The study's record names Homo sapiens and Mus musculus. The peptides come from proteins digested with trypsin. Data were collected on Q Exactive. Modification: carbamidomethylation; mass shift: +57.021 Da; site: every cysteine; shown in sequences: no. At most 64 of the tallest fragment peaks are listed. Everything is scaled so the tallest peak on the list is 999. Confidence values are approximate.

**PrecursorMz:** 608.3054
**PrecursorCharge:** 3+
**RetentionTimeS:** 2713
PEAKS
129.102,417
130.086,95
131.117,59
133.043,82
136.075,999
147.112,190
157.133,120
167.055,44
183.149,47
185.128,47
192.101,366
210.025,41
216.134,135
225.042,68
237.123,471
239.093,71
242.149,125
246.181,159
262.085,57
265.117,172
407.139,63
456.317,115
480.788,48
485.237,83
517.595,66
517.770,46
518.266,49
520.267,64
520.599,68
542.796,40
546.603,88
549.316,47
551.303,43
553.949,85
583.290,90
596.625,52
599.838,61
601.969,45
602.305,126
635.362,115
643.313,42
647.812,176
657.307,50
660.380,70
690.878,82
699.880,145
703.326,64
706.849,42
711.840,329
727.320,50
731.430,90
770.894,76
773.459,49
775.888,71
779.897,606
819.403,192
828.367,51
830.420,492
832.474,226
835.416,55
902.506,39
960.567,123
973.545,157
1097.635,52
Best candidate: YTCEATHKTSTSPIVK (confidence 99%)
PTMs: only the fixed ones | Chemical formula: C78H127N21O27S | Calculated mass: 1821.8931 Da | Error: +0.7 ppm | Specificity: one end was not made by the enzyme | Residues whose order the peaks leave open: S10-S12, P13-I14
What each peak is: y1-H2O (129.102) | y1-NH3 (130.086) | immonium C(cam) (133.043) | immonium Y (136.075) | y1 (147.112) | a2 (237.123) | y2 (246.181) | internal TC (262.085) | b2 (265.117) | b3-H2O (407.139) | y4 (456.317) | y9++ (480.788) | y14+++ (520.267) | y14+++ isotope (520.599) | y10++ (549.316) | y15+++ (553.949) | y11++ (599.838) | precursor-H2O+++ (602.305) | y12++ (635.362) | y13-H2O++ (690.878) | y13++ (699.880) | y7 (731.430) | y14-H2O++ (770.894) | y14++ (779.897) | y15++ (830.420) | y8 (832.474) | y9 (960.567) | y10 (1097.635)